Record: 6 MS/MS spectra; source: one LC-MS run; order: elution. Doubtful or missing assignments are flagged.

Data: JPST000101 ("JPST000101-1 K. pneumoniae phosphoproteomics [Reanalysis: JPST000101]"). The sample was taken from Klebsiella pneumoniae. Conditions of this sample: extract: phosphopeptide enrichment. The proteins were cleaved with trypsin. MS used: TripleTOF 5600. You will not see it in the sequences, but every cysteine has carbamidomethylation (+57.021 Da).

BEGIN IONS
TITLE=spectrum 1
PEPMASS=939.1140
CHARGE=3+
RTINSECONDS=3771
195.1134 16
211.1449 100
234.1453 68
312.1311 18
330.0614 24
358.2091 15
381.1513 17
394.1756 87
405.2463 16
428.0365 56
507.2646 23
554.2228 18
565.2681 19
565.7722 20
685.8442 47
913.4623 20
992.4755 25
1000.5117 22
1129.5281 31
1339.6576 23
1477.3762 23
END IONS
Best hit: PLFSSHMIDLSEESLHENIEICSK
Estimated confidence: good, 90%
Mass error: -0.1 ppm
Share of listed intensity explained: 64%
Bond coverage: 8 of 23
Order not fixed by the main ion series: P1-L2, S4-I8, D9-L15, E17-E20, S23-K24
Fragment assignments:
* 234.1453 = y2
* 394.1756 = y3
* 507.2646 = y4
* 992.4755 = y8
* 1129.5281 = y9
* 565.2681 = y9 2+
* 211.1449 = b2
* 358.2091 = b3
* 913.4623 = b8
* 312.1311 = SSH internal
* 381.1513 = HEN internal
* 565.7722 = y9 2+ isotope

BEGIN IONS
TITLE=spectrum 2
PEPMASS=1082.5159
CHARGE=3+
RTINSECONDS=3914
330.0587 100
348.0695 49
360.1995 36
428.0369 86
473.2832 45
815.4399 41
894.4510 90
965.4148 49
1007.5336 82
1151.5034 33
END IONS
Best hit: HAQEFPLAIWQTGSGTQSNMNMNEVLANR as its M+1 isotope
Estimated confidence: tentative, 50%
Fragment assignments:
* 360.1995 = y3
* 473.2832 = y4
* 815.4399 = y7
* 894.4510 = b8
* 1007.5336 = b9

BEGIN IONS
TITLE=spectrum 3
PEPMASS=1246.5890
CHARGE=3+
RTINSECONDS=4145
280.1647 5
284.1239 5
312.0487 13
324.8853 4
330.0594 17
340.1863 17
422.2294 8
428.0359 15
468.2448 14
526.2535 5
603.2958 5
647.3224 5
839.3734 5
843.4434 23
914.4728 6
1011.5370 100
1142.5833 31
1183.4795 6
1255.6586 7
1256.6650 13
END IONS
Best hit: ADPLEQGAGDQGLMFGYATNETDVLMPAPVTYAHR as its M+2 isotope
Estimated confidence: fair, 80%
Also possible: ADPLEQGAGDQGLMFGYATN[+0.9840]ETDVLMPAPVTYAHR as its M+1 isotope [speculative, 5%]
The 1 Da shift has two readings: isotope or deamidation.
Source protein: S-adenosylmethionine synthase (metK, A6TDV1)
Fragment assignments, taking the likeliest candidate:
* 647.3224 = y5
* 843.4434 = y7
* 422.2294 = y7 2+
* 914.4728 = y8
* 1011.5370 = y9
* 1142.5833 = y10
* 1255.6586 = y11
* 284.1239 = b3
* 526.2535 = b5
* 839.3734 = b9
* 340.1863 = PLE internal
* 468.2448 = PLEQ internal
* 1256.6650 = y11 isotope

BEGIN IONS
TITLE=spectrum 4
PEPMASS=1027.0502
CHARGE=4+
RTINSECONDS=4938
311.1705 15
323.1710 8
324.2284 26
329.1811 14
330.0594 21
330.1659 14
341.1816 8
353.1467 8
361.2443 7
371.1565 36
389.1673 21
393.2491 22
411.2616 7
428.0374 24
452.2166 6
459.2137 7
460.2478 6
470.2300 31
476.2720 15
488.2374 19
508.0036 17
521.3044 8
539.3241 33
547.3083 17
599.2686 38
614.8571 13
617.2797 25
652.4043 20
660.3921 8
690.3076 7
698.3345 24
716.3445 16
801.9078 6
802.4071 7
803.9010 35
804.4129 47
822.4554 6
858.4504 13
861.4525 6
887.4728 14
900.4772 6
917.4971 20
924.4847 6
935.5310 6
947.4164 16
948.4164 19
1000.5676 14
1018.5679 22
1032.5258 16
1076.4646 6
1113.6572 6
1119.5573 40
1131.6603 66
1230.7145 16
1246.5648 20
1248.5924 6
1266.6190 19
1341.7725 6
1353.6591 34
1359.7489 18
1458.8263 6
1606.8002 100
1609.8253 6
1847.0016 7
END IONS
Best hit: SATEVEVPVIGGHSGVTILPLLSQIPGVSFSDQEIADLTK as its M+1 isotope
Estimated confidence: good, 90%
Share of listed intensity explained: 61%
Bond coverage: 16 of 39
Source protein: Malate dehydrogenase (mdh, A6TEQ3)
Order not fixed by the main ion series: S1-E4, P8-L19, P20-S23, Q24-I25, P26-V28, Q33-E34, L38-K40
Fragment assignments:
* 361.2443 = y3
* 476.2720 = y4
* 547.3083 = y5
* 660.3921 = y6
* 917.4971 = y8
* 1032.5258 = y9
* 1119.5573 = y10
* 1266.6190 = y11
* 1353.6591 = y12
* 1606.8002 = y15
* 803.9010 = y15 2+
* 924.4847 = y17 2+
* 389.1673 = b4
* 488.2374 = b5
* 617.2797 = b6
* 716.3445 = b7
* 1847.0016 = b19
* 900.4772 = y8-NH3
* 371.1565 = b4-H2O
* 470.2300 = b5-H2O
* 599.2686 = b6-H2O
* 698.3345 = b7-H2O
* 801.9078 = b17-H2O 2+
* 858.4504 = b18-H2O 2+
* 311.1705 = LSQ-H2O internal
* 324.2284 = ILP internal
* 329.1811 = LSQ internal
* 330.1659 = TEV internal
* 341.1816 = PGVS internal
* 411.2616 = PLLS internal
* 539.3241 = PLLSQ internal
* 652.4043 = PLLSQI internal
* 802.4071 = b17-H2O 2+ isotope

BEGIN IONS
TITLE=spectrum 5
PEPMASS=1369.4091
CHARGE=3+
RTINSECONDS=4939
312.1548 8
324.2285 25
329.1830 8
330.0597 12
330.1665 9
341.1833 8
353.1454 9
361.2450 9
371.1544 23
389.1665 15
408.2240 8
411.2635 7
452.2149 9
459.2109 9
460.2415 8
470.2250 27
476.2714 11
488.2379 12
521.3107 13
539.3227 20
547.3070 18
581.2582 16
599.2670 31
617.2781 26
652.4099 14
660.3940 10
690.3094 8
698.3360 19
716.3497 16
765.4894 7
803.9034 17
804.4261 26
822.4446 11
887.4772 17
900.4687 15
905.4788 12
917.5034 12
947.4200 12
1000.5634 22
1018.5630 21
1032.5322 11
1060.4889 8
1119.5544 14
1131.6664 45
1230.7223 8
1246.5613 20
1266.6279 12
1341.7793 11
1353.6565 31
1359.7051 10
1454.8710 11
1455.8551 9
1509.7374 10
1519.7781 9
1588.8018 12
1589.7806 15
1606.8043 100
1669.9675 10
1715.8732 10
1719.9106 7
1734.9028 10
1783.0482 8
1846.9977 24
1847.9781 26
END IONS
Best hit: SATEVEVPVIGGHSGVTILPLLSQIPGVSFSDQEIADLTK as its M+2 isotope
Estimated confidence: good, 90%
Share of listed intensity explained: 61%
Bond coverage: 18 of 39
Source protein: Malate dehydrogenase (mdh, A6TEQ3)
Order not fixed by the main ion series: S1-E4, P8-V16, T17-L19, P20-Q24, G27-V28, Q33-E34, L38-K40
Fragment assignments:
* 361.2450 = y3
* 476.2714 = y4
* 547.3070 = y5
* 660.3940 = y6
* 917.5034 = y8
* 1032.5322 = y9
* 1119.5544 = y10
* 1266.6279 = y11
* 1353.6565 = y12
* 1509.7374 = y14
* 1606.8043 = y15
* 803.9034 = y15 2+
* 1719.9106 = y16
* 389.1665 = b4
* 488.2379 = b5
* 617.2781 = b6
* 716.3497 = b7
* 1519.7781 = b16
* 1846.9977 = b19
* 900.4687 = y8-NH3
* 1588.8018 = y15-H2O
* 1589.7806 = y15-NH3
* 371.1544 = b4-H2O
* 470.2250 = b5-H2O
* 599.2670 = b6-H2O
* 698.3360 = b7-H2O
* 1715.8732 = b18-H2O
* 460.2415 = a5
* 312.1548 = TEV-H2O internal
* 324.2285 = ILP internal
* 329.1830 = LSQ internal
* 330.1665 = TEV internal
* 341.1833 = PGVS internal
* 411.2635 = PLLS internal
* 459.2109 = TEVE internal
* 539.3227 = PLLSQ internal

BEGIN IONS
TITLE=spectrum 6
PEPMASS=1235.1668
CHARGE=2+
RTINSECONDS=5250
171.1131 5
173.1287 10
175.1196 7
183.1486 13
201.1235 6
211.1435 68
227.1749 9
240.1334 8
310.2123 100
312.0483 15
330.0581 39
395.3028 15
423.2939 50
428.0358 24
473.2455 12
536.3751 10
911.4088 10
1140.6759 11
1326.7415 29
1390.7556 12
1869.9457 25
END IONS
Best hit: PLVIIAEDVEGEALATLVVNTM[+15.9949]R
Estimated confidence: good, 90%
Mass error: -0.2 ppm
Share of listed intensity explained: 76%
Bond coverage: 6 of 22
Order not fixed by the main ion series: P1-L2, A6-E10, G11-M22
Fragment assignments:
* 175.1196 = y1
* 1390.7556 = y13
* 211.1435 = b2
* 310.2123 = b3
* 423.2939 = b4
* 536.3751 = b5
* 473.2455 = y4-CH4SO
* 1140.6759 = y11-CH4SO
* 1326.7415 = y13-CH4SO
* 1869.9457 = y18-CH4SO
* 183.1486 = a2
* 395.3028 = a4
* 227.1749 = II internal